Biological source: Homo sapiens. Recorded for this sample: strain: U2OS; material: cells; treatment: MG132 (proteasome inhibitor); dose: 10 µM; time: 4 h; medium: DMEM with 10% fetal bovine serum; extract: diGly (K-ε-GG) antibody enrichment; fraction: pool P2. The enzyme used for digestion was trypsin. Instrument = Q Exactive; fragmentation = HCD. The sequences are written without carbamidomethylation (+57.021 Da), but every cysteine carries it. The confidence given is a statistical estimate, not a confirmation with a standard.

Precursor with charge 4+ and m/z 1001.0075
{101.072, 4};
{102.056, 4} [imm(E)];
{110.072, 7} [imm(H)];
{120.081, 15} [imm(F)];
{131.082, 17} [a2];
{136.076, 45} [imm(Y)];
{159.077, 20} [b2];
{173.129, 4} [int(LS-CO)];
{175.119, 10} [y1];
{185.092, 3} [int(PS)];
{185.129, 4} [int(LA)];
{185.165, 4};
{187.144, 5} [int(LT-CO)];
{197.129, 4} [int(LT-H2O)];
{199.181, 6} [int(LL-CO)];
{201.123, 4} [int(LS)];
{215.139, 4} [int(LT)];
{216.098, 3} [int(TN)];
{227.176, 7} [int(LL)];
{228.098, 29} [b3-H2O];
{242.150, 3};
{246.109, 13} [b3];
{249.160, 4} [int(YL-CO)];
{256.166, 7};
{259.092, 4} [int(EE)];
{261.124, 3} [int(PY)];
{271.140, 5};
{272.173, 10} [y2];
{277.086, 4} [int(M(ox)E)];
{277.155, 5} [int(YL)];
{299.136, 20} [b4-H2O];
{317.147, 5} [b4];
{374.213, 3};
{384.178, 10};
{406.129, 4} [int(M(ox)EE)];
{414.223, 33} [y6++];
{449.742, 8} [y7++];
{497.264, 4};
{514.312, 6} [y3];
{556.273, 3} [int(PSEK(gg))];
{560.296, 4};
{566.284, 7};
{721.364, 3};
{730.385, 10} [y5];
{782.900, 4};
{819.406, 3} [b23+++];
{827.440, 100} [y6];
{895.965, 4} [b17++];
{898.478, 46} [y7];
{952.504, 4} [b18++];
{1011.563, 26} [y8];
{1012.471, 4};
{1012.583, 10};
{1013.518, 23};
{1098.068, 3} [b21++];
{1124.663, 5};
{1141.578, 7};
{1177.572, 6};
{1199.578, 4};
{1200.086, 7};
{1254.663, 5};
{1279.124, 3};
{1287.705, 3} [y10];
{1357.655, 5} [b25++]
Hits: {"SASAPYLTNHLGHTLLNLSGFNM(ox)EEYLLAPSEK(gg)PR": 0.90}
Chemical formula: C177H274N48O56S
Precursor error: +5.5 ppm
Bond coverage: 15 of 34
Protein: ATP-binding cassette sub-family A member 13 (ABCA13, Q86UQ4)
Residues: 4331-4365
Taxon: Homo sapiens
Neutral mass: 4000.001 Da
Order not shown by the fragments: S1-A2, P5-N17, S19-F21, N22-M23, Y26-L27, S31-E32